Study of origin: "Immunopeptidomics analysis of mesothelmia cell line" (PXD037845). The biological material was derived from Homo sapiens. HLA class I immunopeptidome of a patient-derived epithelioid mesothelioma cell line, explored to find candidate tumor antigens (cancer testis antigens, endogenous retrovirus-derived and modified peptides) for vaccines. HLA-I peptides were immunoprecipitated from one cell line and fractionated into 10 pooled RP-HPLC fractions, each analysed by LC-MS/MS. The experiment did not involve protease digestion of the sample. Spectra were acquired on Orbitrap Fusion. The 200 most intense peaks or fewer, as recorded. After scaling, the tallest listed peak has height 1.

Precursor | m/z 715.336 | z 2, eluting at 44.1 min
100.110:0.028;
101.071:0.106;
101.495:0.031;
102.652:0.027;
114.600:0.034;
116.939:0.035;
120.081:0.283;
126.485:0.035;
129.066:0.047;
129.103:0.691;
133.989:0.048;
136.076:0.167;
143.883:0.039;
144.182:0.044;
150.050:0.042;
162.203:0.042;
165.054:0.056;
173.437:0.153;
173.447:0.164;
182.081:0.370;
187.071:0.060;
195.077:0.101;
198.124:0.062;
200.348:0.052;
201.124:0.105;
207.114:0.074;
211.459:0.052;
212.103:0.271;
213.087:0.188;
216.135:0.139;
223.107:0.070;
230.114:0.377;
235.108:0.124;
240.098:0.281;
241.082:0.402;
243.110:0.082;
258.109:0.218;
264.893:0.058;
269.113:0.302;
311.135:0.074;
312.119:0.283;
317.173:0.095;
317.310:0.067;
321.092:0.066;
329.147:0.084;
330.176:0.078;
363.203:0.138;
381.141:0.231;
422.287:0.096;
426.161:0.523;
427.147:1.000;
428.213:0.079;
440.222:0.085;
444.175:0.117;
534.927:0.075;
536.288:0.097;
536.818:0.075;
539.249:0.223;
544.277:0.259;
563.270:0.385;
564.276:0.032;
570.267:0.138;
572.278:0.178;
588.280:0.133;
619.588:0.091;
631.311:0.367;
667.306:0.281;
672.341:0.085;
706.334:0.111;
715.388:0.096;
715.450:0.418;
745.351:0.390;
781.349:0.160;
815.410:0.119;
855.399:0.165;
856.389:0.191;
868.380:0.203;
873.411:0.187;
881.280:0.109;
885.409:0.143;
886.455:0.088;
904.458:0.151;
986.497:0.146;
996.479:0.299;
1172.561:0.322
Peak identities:
  182.081 y1 +Y
  269.113 y2 +S
  544.277 y4 +KF
  631.311 y5 +S
  745.351 y6 +N
  873.411 y7 +Q
  986.497 y8 +I
  1172.561 y10 +AD
  258.109 b2 +QE
  329.147 b3 +A
  444.175 b4 +D
  855.399 y7-H2O
  856.389 y7-NH3
  240.098 b2-H2O
  241.082 b2-NH3
  311.135 b3-H2O
  312.119 b3-NH3
  426.161 b4-H2O
  427.147 b4-NH3
  539.249 b5-H2O
  667.306 b6-H2O
  781.349 b7-H2O
  868.380 b8-H2O
  996.479 b9-H2O
  572.278 b10-H2O(2+)
  101.071 a1
  230.114 a2
  706.334 precursor-H2O(2+)
  187.071 int(AD)
  198.124 int(SK-H2O)
  207.114 int(FS-CO)
  216.135 int(SK)
  235.108 int(FS)
  243.110 int(QN)
  330.176 int(NSK)
  363.203 int(SKF)
  428.213 int(ADIQ)
  120.081 F immonium
  136.076 Y immonium
Matches:
1. QEADIQNSKFSY | 0.99
Modified residues: none
Calculated monoisotopic mass: 1428.6521 Da
Explained intensity: 63%
Bond coverage: 9 of 11
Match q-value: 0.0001
Source protein: Golgin subfamily B member 1 (GOLGB1, Q14789)
Location: 2345-2356
Precursor neutral mass: 1428.657 Da
Residues the ladder does not order: Q1-E2, K9-F10